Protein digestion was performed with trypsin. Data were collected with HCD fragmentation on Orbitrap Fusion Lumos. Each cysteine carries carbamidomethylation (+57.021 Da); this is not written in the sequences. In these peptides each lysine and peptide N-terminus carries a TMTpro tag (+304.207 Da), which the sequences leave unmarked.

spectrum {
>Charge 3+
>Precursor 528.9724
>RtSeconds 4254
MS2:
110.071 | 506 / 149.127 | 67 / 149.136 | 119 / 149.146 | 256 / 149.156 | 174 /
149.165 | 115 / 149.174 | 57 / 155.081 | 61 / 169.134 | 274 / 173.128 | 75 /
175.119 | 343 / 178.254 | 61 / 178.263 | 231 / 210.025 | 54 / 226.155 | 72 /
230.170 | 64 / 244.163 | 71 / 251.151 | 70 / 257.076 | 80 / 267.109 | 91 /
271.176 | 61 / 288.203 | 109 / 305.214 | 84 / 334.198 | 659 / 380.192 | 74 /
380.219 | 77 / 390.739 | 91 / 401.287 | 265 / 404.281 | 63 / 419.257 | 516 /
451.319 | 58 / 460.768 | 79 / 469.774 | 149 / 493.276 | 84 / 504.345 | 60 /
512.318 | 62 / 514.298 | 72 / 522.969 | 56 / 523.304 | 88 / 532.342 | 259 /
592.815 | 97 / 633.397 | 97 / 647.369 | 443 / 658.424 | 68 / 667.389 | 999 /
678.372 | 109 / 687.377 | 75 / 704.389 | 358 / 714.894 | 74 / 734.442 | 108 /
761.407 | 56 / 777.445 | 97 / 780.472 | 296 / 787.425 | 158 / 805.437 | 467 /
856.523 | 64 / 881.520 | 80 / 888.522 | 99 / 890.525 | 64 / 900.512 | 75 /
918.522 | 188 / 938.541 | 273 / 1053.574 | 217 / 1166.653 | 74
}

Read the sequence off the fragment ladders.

The 3+ precursor at m/z 528.9724 corresponds to a neutral mass of 1583.895 Da.

The y-ion series, read from the C-terminus, with a start of 19.018 (water plus a proton):
y1 175.119: +156.101 = R
y2 288.203: +113.084 = L/I
y3 401.287: +113.084 = L/I
y5 667.389: +266.102 = tentatively E + H, order unknown
y6 780.472: +113.083 = L/I
y7 881.520: +101.048 = T
y8 938.541: +57.021 = G
y9 1053.574: +115.033 = a gap consistent with D
y10 1166.653: +113.079 = L/I
From the last y ion up to MH+: 418.25 = N with the terminal +304.21

b ladder (N-terminus first), start = proton (1.007):
b1 419.257: +418.250 = N with the terminal +304.21
b2 532.342: +113.085 = L/I
b3 647.369: +115.027 = a gap consistent with D
b4 704.389: +57.020 = G
b5 805.437: +101.048 = T
b6 918.522: +113.085 = L/I

Combined: NL<gap 115.027>GTL<gap 266.102>LLR. These steps give only the mass of each gap. Read L as L or I.

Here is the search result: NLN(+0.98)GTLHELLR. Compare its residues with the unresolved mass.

- N(+0.98): calculated 115.027, observed 115.027
- HE: calculated 266.102, observed 266.102
The peptide's calculated mass is 1583.896 Da.

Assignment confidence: 0.99
Explained peaks: 175.119 -> y1; 288.203 -> y2; 401.287 -> y3; 667.389 -> y5; 334.198 -> y5++; 780.472 -> y6; 390.739 -> y6++; 881.520 -> y7; 938.541 -> y8; 469.774 -> y8++; 1053.574 -> y9; 1166.653 -> y10; 419.257 -> b1; 532.342 -> b2; 647.369 -> b3; 704.389 -> b4; 805.437 -> b5; 918.522 -> b6; 592.815 -> b8++; 271.176 -> y2-NH3; 512.318 -> y4-H2O; 460.768 -> y8-H2O++; 787.425 -> b5-H2O; 900.512 -> b6-H2O; 504.345 -> a2; 777.445 -> a5; 890.525 -> a6; 522.969 -> precursor-H2O+++; 251.151 -> LH internal; 267.109 -> HE internal; 380.192 -> LHE internal; 493.276 -> LHEL internal; 110.071 -> immonium H; 305.214 -> cleaved tag; 523.304 -> precursor-H2O+++ M+1